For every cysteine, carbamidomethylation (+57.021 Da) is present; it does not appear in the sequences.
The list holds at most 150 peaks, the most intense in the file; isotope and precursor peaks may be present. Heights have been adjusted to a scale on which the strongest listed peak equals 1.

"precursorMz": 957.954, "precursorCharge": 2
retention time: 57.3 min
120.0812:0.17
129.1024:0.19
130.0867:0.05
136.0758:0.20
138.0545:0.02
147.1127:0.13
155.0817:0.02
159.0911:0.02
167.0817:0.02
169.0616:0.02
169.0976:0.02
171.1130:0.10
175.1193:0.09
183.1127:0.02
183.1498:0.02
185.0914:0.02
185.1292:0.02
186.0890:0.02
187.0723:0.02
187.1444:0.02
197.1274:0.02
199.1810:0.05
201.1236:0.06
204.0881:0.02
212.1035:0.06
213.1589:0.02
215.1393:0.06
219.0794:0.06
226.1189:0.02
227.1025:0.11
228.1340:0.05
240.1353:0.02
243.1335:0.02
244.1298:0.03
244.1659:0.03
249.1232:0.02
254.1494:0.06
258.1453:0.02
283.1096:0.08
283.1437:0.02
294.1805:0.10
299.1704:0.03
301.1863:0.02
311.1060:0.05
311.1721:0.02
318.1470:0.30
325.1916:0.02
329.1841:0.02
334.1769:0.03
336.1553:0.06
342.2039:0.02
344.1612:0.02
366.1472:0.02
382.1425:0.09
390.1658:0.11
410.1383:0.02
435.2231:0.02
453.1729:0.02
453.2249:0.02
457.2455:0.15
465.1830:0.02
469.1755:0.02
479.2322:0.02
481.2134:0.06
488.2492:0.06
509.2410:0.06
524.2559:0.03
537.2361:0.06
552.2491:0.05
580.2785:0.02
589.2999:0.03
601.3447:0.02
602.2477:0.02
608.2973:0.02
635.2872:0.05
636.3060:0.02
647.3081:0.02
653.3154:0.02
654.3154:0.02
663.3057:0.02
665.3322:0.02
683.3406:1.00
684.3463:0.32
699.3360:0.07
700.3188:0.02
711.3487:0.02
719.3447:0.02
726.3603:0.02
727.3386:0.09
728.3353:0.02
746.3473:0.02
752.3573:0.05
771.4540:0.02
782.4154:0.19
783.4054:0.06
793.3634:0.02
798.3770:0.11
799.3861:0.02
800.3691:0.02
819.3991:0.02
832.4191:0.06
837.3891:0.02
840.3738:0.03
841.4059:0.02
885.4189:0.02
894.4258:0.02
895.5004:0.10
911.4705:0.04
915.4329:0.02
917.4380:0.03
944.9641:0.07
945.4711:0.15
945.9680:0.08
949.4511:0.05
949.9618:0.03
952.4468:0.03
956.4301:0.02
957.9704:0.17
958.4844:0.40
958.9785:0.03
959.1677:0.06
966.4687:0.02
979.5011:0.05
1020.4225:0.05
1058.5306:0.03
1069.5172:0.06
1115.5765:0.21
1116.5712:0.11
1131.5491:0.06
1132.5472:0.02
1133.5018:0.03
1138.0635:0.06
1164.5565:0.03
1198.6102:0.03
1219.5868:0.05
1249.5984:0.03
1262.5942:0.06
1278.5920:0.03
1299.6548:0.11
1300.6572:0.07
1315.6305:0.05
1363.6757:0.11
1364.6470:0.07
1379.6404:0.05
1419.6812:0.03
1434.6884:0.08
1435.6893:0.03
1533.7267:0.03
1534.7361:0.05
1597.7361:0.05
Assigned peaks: 147.1127: y1; 294.1805: y2; 457.2455: y3; 683.3406: y5; 782.4154: y6; 895.5004: y7; 1115.5765: y9; 1262.5942: y10; 1363.6757: y11; 1434.6884: y12; 1597.7361: y13; 171.1130: b2; 318.1470: b3; 481.2134: b4; 552.2491: b5; 1020.4225: b9; 1133.5018: b10; 129.1024: y1-H2O; 130.0867: y1-NH3; 665.3322: y5-H2O; 1198.6102: y10-CH4SO; 1299.6548: y11-CH4SO; 254.1494: b3-CH4SO; 488.2492: b5-CH4SO; 589.2999: b6-CH4SO; 635.2872: b6-H2O; 524.2559: a5; 949.4511: precursor-NH3 2+; 197.1274: VP internal; 213.1589: IV internal; 219.0794: AM(ox) internal; 227.1025: PE internal; 283.1096: M(ox)Y-CO internal; 311.1060: M(ox)Y internal; 334.1769: GYI internal; 336.1553: YAT internal; 382.1425: AM(ox)Y internal; 390.1658: PEY internal; 469.1755: TM(ox)GY internal; 537.2361: PEYF internal; 120.0812: imm. F; 136.0758: imm. Y; 684.3463: y5 iso1; 1116.5712: y9 iso1; 1300.6572: y11-CH4SO iso1; 1435.6893: y12 iso1
Top hit: VAM(ox)YATM(ox)GYIVPEYFK
Est. probability: 99%
Modifications: oxidation on M3 and oxidation on M7 | Chemical formula: C90H131N17O25S2 | Theoretical neutral mass: 1913.8943 Da | Explained intensity: 56% | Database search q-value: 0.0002 | Precursor neutral mass: 1913.893 Da

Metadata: Proteins were subjected to digestion with trypsin. Fragmentation mode: HCD.